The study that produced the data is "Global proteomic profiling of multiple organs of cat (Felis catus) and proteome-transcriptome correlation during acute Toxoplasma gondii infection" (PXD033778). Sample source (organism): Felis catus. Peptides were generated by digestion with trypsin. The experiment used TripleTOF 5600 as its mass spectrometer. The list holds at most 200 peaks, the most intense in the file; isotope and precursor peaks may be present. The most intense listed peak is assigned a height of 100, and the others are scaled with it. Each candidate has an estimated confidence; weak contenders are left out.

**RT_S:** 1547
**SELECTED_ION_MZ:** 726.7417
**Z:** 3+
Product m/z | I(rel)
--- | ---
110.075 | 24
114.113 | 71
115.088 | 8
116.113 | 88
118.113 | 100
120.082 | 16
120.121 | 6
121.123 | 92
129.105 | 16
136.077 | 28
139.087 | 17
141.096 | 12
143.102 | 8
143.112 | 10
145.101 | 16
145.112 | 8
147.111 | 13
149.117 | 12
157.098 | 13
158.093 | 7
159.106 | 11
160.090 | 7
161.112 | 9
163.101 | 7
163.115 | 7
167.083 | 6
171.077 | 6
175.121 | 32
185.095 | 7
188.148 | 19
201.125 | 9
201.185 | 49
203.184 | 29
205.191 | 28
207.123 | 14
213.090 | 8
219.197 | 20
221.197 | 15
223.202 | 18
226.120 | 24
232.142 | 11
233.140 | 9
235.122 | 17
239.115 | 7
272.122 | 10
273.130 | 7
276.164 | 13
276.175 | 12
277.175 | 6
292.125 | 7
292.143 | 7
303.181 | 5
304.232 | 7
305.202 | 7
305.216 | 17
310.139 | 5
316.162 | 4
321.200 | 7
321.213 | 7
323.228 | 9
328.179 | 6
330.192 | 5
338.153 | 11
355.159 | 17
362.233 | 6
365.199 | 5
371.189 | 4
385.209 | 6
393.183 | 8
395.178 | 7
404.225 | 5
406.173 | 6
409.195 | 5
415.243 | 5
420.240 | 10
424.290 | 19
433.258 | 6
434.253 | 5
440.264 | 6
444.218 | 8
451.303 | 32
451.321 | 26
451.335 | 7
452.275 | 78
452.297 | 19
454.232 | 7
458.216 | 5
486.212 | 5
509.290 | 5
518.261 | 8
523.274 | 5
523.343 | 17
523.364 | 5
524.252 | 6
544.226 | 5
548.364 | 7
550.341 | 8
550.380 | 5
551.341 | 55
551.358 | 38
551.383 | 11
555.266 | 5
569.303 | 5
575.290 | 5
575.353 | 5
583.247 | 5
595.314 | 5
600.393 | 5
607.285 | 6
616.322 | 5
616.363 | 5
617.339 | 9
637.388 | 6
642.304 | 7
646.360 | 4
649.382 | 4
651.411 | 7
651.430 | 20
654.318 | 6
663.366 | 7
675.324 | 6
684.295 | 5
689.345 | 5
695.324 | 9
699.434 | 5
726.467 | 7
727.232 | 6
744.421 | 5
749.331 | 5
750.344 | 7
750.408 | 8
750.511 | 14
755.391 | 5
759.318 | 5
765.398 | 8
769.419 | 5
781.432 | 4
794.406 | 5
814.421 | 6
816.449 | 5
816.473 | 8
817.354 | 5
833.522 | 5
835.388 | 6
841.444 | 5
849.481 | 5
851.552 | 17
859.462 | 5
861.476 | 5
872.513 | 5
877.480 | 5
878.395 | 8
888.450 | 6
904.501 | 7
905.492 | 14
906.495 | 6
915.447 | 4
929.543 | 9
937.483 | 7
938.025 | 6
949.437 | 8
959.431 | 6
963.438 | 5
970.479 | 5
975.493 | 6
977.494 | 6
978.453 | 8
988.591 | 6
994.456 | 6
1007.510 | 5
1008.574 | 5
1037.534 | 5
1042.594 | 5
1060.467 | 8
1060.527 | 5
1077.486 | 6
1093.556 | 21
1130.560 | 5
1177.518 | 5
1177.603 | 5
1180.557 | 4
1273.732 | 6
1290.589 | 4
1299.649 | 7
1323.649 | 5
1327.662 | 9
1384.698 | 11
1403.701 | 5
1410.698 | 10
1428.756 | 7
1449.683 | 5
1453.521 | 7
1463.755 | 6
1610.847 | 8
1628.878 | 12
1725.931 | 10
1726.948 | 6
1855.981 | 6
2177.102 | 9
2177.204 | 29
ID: [iTRAQ8plex]-FVPQEMGPHTVTVK[iTRAQ8plex]
Confidence: 99%
Mods: an iTRAQ 8-plex tag on the N-terminus and an iTRAQ 8-plex tag on K14
Chemical formula: C85[13C]14H160N24[15N]2O26S
Error: -4.4 ppm
Backbone bonds with an ion: 10 of 13
Protein: Calponin-homology (CH) domain-containing protein (FLNC, A0ABI7X0H7)
Location: 2294-2307
Taxon: Felis catus
Residues whose order the peaks leave open: P3-E5, M6-G7
Peak assignments: 451.321 [y1 +K[iTRAQ8plex]]; 550.380 [y2 +V]; 651.430 [y3 +T]; 750.511 [y4 +V]; 851.552 [y5 +T]; 988.591 [y6 +H]; 1273.732 [y9 +MGP]; 814.421 [y12^2 +PQE]; 452.275 [b1 +[iTRAQ8plex]-F]; 551.341 [b2 +V]; 905.492 [b5 +PQE]; 1093.556 [b7 +MG]; 1327.662 [b9 +PH]; 833.522 [y5-H2O]; 1410.698 [b10-H2O]; 755.391 [b11-H2O^2]; 1610.847 [b12-H2O]; 424.290 [a1]; 523.343 [a2]; 355.159 [internal PQE]; 393.183 [internal GPHT]; 114.113 [reporter]; 116.113 [reporter]; 118.113 [reporter]; 120.121 [reporter]; 906.495 [b5 iso1]